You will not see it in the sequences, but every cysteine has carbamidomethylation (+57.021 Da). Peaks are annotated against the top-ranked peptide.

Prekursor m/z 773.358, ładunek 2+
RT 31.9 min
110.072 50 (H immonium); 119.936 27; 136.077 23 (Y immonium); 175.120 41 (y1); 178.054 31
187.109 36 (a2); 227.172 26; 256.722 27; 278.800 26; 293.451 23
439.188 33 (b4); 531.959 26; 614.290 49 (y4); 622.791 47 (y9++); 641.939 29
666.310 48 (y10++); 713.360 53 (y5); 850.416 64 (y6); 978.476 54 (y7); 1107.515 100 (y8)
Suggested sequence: DVSHEQHVEFYR
Match probability: 0.99
Runners-up: none
Modifications: none; Molecular formula: C68H96N20O22; Calculated mass: 1544.7008 Da; Intensity explained: 73%

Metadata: The digesting enzyme was trypsin. Peptides were fragmented with HCD and the spectra were recorded on Q Exactive.